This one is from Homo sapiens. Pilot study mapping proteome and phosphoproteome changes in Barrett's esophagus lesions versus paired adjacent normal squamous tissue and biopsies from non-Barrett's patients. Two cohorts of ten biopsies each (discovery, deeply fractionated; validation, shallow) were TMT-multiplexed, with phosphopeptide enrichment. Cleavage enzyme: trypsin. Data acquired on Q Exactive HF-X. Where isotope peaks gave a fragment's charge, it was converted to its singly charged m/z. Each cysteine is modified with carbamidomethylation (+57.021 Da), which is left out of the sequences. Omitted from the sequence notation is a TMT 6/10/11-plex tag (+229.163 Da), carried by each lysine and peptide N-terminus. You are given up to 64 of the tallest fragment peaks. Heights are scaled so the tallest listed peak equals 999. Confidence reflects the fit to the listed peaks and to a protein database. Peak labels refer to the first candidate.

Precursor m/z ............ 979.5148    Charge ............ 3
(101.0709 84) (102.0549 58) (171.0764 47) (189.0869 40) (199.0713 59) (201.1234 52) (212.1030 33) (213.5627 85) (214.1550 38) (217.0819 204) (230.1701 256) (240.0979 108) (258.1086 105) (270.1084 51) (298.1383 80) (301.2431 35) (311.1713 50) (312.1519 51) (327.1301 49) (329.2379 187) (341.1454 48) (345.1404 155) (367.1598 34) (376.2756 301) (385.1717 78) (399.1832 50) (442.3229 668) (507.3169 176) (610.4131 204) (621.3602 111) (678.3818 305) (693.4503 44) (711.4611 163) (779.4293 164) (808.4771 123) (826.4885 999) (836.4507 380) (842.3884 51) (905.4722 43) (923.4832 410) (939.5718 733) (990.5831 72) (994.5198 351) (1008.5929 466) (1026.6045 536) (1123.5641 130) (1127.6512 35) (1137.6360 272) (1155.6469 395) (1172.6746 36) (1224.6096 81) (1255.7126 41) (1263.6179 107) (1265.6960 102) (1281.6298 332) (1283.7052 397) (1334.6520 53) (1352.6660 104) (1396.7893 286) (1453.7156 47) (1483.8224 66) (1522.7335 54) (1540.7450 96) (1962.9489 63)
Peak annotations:
  376.2756 y1 +K
  507.3169 y2 +M
  621.3602 y3 +N
  678.3818 y4 +G
  779.4293 y5 +T
  836.4507 y6 +G
  923.4832 y7 +S
  994.5198 y8 +A
  1123.5641 y9 +E
  1224.6096 y10 +T
  1281.6298 y11 +G
  1352.6660 y12 +A
  1453.7156 y13 +T
  1540.7450 y14 +S
  329.2379 b1 +V
  442.3229 b2 +I
  610.4131 b4 +PA
  711.4611 b5 +T
  826.4885 b6 +D
  939.5718 b7 +L
  1026.6045 b8 +S
  1155.6469 b9 +E
  1283.7052 b10 +Q
  1396.7893 b11 +I
  1483.8224 b12 +S
  905.4722 y7-18
  1263.6179 y11-18
  1334.6520 y12-18
  1522.7335 y14-18
  693.4503 b5-18
  808.4771 b6-18
  1008.5929 b8-18
  1137.6360 b9-18
  1265.6960 b10-18
  301.2431 a1
  1127.6512 a9
  1255.7126 a10
  171.0764 int(ST-18)
  189.0869 int(ST)
  199.0713 int(TD-18)
  201.1234 int(LS)
  217.0819 int(TD)
  240.0979 int(EQ-18)
  258.1086 int(EQ)
  327.1301 int(SEQ-18)
  345.1404 int(SEQ)
  385.1717 int(PATD)
  101.0709 immonium Q
  102.0549 immonium E
  230.1701 cleaved tag
Assignment: VIPATDLSEQISTAGTEASGTGNMK (confidence 0.99)
Modified residues: only the fixed ones
Theoretical neutral mass: 2935.5214 Da
Matched intensity: 93%
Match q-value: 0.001
Protein match: Glycogen phosphorylase, liver form (PYGL, P06737)
Position in protein: 657-681
Taxon: Homo sapiens